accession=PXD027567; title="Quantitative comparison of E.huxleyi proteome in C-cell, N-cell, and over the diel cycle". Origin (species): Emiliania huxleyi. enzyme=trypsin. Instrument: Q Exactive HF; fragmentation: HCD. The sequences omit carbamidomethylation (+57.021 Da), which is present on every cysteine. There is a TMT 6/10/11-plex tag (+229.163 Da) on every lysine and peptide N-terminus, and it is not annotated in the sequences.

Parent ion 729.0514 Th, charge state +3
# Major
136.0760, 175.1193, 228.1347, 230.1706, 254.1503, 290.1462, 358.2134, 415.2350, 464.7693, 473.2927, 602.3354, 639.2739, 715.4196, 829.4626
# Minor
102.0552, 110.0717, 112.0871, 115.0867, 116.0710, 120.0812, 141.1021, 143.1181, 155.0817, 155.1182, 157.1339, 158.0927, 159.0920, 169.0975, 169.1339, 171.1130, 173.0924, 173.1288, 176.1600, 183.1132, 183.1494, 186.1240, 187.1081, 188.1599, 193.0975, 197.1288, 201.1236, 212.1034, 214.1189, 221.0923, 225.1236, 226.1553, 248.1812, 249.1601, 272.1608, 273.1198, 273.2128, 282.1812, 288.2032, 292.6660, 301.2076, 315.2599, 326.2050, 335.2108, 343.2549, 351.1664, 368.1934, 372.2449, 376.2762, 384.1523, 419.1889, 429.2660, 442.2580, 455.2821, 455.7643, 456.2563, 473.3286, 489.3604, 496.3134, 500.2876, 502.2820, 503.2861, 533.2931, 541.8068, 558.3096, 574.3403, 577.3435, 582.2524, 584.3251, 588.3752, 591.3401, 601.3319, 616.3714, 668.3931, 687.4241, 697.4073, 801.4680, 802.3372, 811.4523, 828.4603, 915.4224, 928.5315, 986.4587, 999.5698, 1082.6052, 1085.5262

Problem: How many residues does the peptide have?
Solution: A total of 18 residues.

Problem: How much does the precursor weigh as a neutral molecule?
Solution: 2184.132 Da [(m/z − 1.00728) × 3].

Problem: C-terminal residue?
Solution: Residue: arginine (R).

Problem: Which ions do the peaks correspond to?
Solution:
175.1193	y1+
290.1462	y2+
419.1889	y3+
582.2524	y4+
639.2739	y5+
802.3372	y6+
915.4224	y7+
986.4587	y8+
1085.5262	y9+
301.2076	b1+
372.2449	b2+
473.2927	b3+
602.3354	b4+
715.4196	b5+
829.4626	b6+
928.5315	b7+
999.5698	b8+
158.0927	y1-NH3+
273.1198	y2-NH3+
455.2821	b3-H2O+
584.3251	b4-H2O+
697.4073	b5-H2O+
811.4523	b6-H2O+
1082.6052	b9-H2O+
273.2128	a1+
574.3403	a4+
687.4241	a5+
801.4680	a6+
143.1181	int(VA-CO)
155.0817	int(AT-H2O)
171.1130	int(VA)
173.0924	int(AT)
173.1288	int(TV-CO)
183.1132	int(TV-H2O)
186.1240	int(NV-CO)
193.0975	int(YG-CO)
201.1236	int(TV)
214.1189	int(NV)
221.0923	int(YG)
228.1347	int(LN)
254.1503	int(VAT-H2O)
272.1608	int(VAT)
102.0552	immonium E
112.0871	immonium R-NH3
136.0760	immonium Y
230.1706	whole tag

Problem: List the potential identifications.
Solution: AATELNVATVAIYGYEDR, almost certain

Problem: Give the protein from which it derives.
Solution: pyruvate carboxylase (EHUX00137_LOCUS17370, A0A7S3SBE0), residues 117 to 134 (shared; other genes: 3).

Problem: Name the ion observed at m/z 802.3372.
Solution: Ion y6+ is the peak at m/z 802.3372: the last 6 residues (YGYEDR), charge 1+.